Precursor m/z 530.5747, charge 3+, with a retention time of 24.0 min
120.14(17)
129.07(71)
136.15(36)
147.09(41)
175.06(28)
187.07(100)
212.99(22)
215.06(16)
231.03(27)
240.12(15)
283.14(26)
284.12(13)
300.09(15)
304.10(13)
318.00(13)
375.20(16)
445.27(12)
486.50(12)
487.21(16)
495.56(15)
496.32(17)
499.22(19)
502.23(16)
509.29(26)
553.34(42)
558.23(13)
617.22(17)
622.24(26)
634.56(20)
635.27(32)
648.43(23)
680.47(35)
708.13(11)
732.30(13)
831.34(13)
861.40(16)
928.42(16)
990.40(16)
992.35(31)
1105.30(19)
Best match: SSFYDEEDNKSIR
Estimated probability: 99%
Not ruled out: none
Mods: none
Chemical formula: C67H100N18O27
Theoretical neutral mass: 1588.7005 Da
Error: +1.1 ppm
Share of listed intensity explained: 35%
Bonds covered: 7 of 12
Order taken from the database: S1-F3, N9-K10, S11-R13
Peak labels: 120.14 immonium F; 136.15 immonium Y; 147.09 a2; 175.06 y1 or b2; 304.10 b3-H2O; 375.20 y3; 495.56 y8^2+ or y12-H2O^3+; 553.34 y9^2+; 617.22 y5; 635.27 y10^2+; 708.13 y11^2+ or b12^2+; 732.30 y6; 861.40 y7; 990.40 y8; 1105.30 y9

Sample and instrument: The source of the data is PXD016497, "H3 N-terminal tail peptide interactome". The sample was prepared from Xenopus laevis. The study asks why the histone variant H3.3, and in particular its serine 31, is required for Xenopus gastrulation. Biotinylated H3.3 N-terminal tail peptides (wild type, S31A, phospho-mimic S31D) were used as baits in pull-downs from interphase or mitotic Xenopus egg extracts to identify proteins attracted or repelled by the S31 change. Sample details: material: egg extract; extract: biotinylated H3.3 N-terminal tail peptide pull-down, streptavidin beads. Digestion: trypsin. Run on Orbitrap Fusion, fragmented with HCD. Fragment masses are of low resolution, good to about 0.5 m/z.